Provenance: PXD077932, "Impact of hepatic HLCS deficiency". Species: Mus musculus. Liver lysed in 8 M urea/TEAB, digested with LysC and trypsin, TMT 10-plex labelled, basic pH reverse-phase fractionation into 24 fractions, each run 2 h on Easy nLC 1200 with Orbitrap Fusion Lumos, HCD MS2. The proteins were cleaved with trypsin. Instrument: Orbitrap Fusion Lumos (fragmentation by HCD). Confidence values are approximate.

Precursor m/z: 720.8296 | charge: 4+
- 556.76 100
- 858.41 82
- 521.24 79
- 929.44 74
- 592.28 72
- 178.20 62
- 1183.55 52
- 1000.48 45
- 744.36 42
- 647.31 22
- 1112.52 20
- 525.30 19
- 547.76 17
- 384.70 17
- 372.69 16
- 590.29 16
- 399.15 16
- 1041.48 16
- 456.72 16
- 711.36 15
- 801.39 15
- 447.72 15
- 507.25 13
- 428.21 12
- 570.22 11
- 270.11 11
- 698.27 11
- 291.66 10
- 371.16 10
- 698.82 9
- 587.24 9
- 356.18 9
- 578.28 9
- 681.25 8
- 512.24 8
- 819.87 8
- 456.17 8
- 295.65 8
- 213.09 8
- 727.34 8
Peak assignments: 590.29 is y6, 295.65 is y6²⁺, 647.31 is y7 +G, 744.36 is y8 +P, 372.69 is y8²⁺, 801.39 is y9 +G, 858.41 is y10 +G, 929.44 is y11 +A, 1000.48 is y12 +A, 525.30 is b3 +[TMT6plex]-ASH, 291.66 is b4²⁺ +G, 711.36 is b5 +E, 356.18 is b5²⁺, 384.70 is b6²⁺ +G, 428.21 is b7²⁺ +S, 456.72 is b8²⁺ +G, 1041.48 is b9 +E, 521.24 is b9²⁺, 1112.52 is b10 +A, 556.76 is b10²⁺, 1183.55 is b11 +A, 592.28 is b11²⁺, 819.87 is b16²⁺, 727.34 is y8-NH3, 447.72 is b8-H2O²⁺, 512.24 is b9-H2O²⁺, 547.76 is b10-H2O²⁺, 213.09 is PD internal, 270.11 is PDG internal, 399.15 is PDGE internal, 456.17 is PDGEG internal, 570.22 is PDGEGN internal
Top hit: [TMT6plex]-ASHGEGSGEAAPDGEGNQAAGGPGPGSSSR 99%
PTMs: a TMT 6/10/11-plex tag on the N-terminus
Calculated monoisotopic mass: 2879.2869 Da
Species: Mus musculus